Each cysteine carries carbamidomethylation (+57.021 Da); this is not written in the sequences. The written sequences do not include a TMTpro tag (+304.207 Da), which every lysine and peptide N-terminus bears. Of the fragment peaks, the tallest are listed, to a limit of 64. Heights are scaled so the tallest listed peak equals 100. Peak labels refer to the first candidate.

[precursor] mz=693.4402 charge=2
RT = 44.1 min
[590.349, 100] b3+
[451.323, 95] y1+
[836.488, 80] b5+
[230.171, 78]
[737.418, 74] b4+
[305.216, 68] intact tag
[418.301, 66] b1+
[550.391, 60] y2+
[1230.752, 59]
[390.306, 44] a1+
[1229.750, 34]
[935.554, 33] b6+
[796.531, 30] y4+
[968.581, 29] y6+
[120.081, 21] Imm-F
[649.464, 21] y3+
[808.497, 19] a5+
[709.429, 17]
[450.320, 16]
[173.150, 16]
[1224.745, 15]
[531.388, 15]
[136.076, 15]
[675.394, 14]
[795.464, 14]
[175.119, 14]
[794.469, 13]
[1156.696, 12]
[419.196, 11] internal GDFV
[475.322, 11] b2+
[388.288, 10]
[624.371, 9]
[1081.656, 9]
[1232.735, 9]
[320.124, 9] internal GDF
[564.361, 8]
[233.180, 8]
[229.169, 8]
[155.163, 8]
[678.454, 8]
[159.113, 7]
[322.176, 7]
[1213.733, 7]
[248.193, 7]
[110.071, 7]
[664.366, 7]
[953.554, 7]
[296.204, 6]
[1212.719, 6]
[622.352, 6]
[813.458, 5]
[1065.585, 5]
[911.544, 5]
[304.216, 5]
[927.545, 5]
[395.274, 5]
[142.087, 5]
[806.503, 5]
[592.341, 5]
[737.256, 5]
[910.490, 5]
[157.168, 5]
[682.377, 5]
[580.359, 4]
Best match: IGDFVVK
Confidence in the match: 99%
Mods: only the fixed ones | Chemical formula: C53[13C]14H110N10[15N]4O16 | Precursor error: +6.0 ppm | Share of listed intensity explained: 58% | Cleavages seen: 6 of 6 | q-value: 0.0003 | Source protein: Sorbitol dehydrogenase (Sord, Q64442) | Protein's organism: Mus musculus | Precursor neutral mass: 1384.866 Da

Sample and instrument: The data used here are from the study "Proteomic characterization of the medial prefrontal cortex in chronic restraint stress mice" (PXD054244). The sample was obtained from Mus musculus. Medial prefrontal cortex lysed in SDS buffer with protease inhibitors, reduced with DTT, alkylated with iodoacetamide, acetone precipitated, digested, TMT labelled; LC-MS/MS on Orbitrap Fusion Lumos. The sample: material: medial prefrontal cortex. Protease: trypsin. MS/MS acquired on Orbitrap Fusion Lumos.